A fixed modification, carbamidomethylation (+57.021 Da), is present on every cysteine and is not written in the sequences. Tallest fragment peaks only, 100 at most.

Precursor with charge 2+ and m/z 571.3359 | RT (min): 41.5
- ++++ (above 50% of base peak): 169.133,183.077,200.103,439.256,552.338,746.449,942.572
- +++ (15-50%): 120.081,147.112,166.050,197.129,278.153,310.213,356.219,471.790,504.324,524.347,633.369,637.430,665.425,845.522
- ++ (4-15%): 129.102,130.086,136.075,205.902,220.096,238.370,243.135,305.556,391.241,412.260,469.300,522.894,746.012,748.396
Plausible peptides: {"AQPVLELLMK": "confident"}
PTMs: none
Chemical formula: C52H92N12O14S
Precursor mass error: -0.4 ppm
Intensity explained: 81%
Bonds covered: 8 of 9
Measured neutral mass: 1140.657 Da
Stretches of unproven order: A1-Q2
Matched peaks:
  147.112 y_1 +K
  278.153 y_2 +M
  391.241 y_3 +L
  504.324 y_4 +L
  633.369 y_5 +E
  746.449 y_6 +L
  845.522 y_7 +V
  942.572 y_8 +P
  471.790 y_8++
  200.103 b_2 +AQ
  129.102 y_1-H2O
  130.086 y_1-NH3
  183.077 b_2-NH3
  169.133 int(PV-CO)
  197.129 int(PV)
  243.135 int(LE)
  310.213 int(PVL)
  356.219 int(LEL)
  439.256 int(PVLE)
  469.300 int(LELL)
  552.338 int(PVLEL)
  665.425 int(PVLELL)

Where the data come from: Digest: trypsin. Spectra were acquired by HCD fragmentation; the instrument was Q Exactive HF.